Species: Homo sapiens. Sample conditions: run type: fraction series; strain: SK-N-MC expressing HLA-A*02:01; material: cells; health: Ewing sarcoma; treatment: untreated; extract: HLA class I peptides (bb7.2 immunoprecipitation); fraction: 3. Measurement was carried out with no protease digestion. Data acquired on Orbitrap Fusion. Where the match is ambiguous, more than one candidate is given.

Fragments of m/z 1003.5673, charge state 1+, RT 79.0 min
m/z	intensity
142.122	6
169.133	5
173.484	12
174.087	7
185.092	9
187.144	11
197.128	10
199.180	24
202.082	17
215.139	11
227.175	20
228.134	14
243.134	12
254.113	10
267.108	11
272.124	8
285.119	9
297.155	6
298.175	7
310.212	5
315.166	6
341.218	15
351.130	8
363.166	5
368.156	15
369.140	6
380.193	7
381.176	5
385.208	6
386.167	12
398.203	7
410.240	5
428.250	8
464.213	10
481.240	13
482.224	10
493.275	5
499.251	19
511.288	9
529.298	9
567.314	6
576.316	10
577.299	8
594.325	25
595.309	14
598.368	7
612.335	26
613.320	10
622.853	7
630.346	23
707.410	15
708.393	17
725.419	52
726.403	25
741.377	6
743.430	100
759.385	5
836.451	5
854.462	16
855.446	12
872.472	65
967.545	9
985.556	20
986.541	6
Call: ILNSTTIEI, probability 99%
Modified residues: none | Chemical formula: C44H78N10O16 | Explained intensity: 62% | Bond coverage: 7 of 8 | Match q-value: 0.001 | Source protein: DNA topoisomerase 2-alpha (TOP2A, P11388) | Location: 915-923 | Protein's organism: Homo sapiens | Order taken from the database: none
Fragment matches:
227.18,b2
341.22,b3
428.25,b4
529.30,b5
630.35,b6
743.43,b7
872.47,b8
243.13,y2-H2O
759.39,y7-H2O
410.24,b4-H2O
511.29,b5-H2O
612.34,b6-H2O
613.32,b6-NH3
725.42,b7-H2O
726.40,b7-NH3
854.46,b8-H2O
855.45,b8-NH3
199.18,a2
985.56,parent-H2O
986.54,parent-NH3
174.09,int NS-CO
187.14,int TI-CO
197.13,int TI-H2O
202.08,int NS
215.14,int TI
228.13,int LN
297.16,int LNS-H2O
315.17,int LNS